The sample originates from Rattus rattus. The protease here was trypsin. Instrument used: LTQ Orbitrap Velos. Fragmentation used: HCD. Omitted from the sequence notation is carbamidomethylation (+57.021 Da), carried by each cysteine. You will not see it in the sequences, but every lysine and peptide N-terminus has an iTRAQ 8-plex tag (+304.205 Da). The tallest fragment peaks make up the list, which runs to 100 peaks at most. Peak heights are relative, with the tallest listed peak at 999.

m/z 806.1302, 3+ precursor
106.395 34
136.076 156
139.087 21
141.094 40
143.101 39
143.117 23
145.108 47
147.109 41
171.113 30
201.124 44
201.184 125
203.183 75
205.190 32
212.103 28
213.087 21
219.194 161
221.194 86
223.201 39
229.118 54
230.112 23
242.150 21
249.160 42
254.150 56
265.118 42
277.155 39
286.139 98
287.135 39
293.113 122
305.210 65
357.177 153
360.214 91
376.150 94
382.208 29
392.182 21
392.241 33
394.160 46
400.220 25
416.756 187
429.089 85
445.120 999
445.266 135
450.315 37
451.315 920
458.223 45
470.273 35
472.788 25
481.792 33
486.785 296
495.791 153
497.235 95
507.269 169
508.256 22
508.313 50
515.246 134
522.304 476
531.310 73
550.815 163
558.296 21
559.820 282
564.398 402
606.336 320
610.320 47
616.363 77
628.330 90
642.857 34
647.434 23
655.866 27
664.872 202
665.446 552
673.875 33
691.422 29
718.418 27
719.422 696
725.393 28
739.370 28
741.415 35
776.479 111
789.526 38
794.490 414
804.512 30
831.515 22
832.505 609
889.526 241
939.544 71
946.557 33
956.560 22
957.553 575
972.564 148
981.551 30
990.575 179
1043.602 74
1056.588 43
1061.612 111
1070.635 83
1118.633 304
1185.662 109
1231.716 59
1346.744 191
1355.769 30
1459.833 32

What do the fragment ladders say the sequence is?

Precursor neutral mass is 2415.369 Da (m/z 806.1302, charge state 3+).

Start at 19.018 (water plus a proton) and follow the y series from the C-terminus:
y1 451.315: +432.297 = K(+304.21)
y2 564.398: +113.083 = L/I
y3 665.446: +101.048 = T
y4 794.490: +129.044 = E
y5 957.553: +163.063 = Y
y6 1070.635: +113.082 = L/I
y7 1185.662: +115.027 = D
y9 1355.769: +170.107 = a mass that would fit A + V, or G + L/I
MH+ exceeds the last y ion by 1060.61, corresponding to an unread stretch

Beginning at a proton (1.007), read the b ions from the N-terminus:
b1 392.241: +391.234 = S with the terminal +304.21
b2 507.269: +115.028 = D
b3 606.336: +99.067 = V
b4 719.422: +113.086 = L/I
b5 832.505: +113.083 = L/I
b6 889.526: +57.021 = G
b7 990.575: +101.049 = T
b8 1061.612: +71.037 = A
b9 1118.633: +57.021 = G
b10 1231.716: +113.083 = L/I
b11 1346.744: +115.028 = D
b12 1459.833: +113.089 = L/I

Match = SDVLLGTAGLDIYETLK, mass (calc.) = 2415.372 Da. The steps do not tell L from I, so the letters chosen there are not shown by the ladders.

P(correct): 99%
Assignments:
m/z 136.076: immonium Y
m/z 143.117: int. LG-CO
m/z 171.113: int. LG
m/z 201.124: int. LD-CO
m/z 212.103: int. GTA-H2O
m/z 229.118: int. LD
m/z 230.112: int. GTA
m/z 242.150: int. AGL
m/z 249.160: int. IY-CO
m/z 265.118: int. YE-CO
m/z 277.155: int. IY
m/z 286.139: int. GLD
m/z 287.135: int. GTAG
m/z 293.113: int. YE
m/z 305.210: cleaved tag
m/z 357.177: int. AGLD
m/z 376.150: int. YET-H2O
m/z 392.182: int. DIY
m/z 392.241: b1
m/z 394.160: int. YET
m/z 451.315: y1
m/z 470.273: y5-H2O++
m/z 507.269: b2
m/z 564.398: y2
m/z 606.336: b3
m/z 647.434: y3-H2O
m/z 665.446: y3
m/z 691.422: a4
m/z 719.422: b4
m/z 776.479: y4-H2O
m/z 794.490: y4
m/z 804.512: a5
m/z 832.505: b5
m/z 889.526: b6
m/z 939.544: y5-H2O
m/z 946.557: y15-H2O++
m/z 957.553: y5
m/z 972.564: b7-H2O
m/z 990.575: b7
m/z 1043.602: b8-H2O
m/z 1061.612: b8
m/z 1070.635: y6
m/z 1118.633: b9
m/z 1185.662: y7
m/z 1231.716: b10
m/z 1346.744: b11
m/z 1355.769: y9
m/z 1459.833: b12